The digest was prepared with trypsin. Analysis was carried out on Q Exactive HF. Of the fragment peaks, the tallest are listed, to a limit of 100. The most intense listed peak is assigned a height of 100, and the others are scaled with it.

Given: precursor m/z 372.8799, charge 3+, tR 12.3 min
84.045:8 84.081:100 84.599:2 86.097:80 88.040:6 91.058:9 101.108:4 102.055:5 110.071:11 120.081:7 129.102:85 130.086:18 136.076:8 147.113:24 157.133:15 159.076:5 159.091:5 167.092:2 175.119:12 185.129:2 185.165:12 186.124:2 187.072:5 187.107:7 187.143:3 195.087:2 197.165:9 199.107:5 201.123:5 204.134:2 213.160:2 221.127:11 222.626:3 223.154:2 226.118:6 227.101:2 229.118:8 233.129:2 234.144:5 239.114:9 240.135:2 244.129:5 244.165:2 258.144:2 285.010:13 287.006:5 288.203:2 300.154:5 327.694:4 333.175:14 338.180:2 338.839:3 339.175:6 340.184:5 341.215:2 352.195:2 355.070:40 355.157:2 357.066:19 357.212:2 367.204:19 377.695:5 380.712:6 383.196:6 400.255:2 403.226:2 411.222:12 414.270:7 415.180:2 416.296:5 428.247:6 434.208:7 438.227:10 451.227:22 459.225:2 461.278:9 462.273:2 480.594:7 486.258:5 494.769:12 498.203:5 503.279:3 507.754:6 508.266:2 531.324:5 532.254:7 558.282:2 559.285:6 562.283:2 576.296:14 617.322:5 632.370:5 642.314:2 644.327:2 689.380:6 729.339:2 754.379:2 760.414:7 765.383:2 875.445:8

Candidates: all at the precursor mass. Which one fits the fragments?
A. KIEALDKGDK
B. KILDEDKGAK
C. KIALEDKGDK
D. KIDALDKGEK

D, sequence KIDALDKGEK.

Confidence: 0.99
Interpreted peaks:
mz,ion
147.113,y1
333.175,y3
167.092,y3²⁺
461.278,y4
576.296,y5
689.380,y6
760.414,y7
380.712,y7²⁺
875.445,y8
438.227,y8²⁺
494.769,y9²⁺
357.212,b3
428.247,b4
129.102,y1-H2O
130.086,y1-NH3
258.144,y2-H2O
222.626,y4-NH3²⁺
558.282,y5-H2O
486.258,y9-NH3²⁺
340.184,b3-NH3
411.222,b4-NH3
101.108,a1
400.255,a4
367.204,p-NH3³⁺
300.154,int IDA
415.180,int DALD
84.045,imm E-H2O
84.081,imm K-NH3
86.097,imm L/I
88.040,imm D
102.055,imm E